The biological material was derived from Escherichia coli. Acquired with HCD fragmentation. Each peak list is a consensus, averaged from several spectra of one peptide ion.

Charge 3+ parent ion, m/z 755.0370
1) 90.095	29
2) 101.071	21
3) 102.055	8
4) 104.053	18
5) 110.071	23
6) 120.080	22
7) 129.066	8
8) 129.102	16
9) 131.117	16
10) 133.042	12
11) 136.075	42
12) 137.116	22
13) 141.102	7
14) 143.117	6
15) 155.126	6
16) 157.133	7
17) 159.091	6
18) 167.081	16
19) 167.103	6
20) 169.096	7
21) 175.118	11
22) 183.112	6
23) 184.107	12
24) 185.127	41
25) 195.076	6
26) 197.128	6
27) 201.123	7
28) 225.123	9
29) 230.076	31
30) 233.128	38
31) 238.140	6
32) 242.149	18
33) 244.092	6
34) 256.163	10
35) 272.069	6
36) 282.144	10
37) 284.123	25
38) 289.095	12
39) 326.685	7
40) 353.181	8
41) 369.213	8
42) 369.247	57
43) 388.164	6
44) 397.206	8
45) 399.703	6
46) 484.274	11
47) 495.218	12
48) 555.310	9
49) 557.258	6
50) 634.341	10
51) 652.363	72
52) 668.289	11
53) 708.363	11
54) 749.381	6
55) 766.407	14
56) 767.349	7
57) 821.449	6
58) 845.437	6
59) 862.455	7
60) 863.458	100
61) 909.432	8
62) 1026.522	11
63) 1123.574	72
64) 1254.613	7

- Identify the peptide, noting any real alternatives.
  LQK(+8.01)NEC(+58.01)QVMPYPNPADIAR(+10.01) 99%

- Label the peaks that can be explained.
  863.458  y8
652.363  y6
1123.574  y10
369.247  y3
136.075  immonium Y
185.127  y1
284.123  int(PAD)
101.071  immonium Q
242.149  b2
104.053  immonium M
766.407  y7
495.218  int(PNPAD)
484.274  y4
1026.522  y9
256.163  y2
225.123  b2-NH3
555.310  y5
397.206  int(PADI)
102.055  immonium E
326.685  y6²⁺
169.096  int(PA)
141.102  int(PA-CO)
1254.613  y11
238.140  b4-NH3²⁺
244.092  int(NE)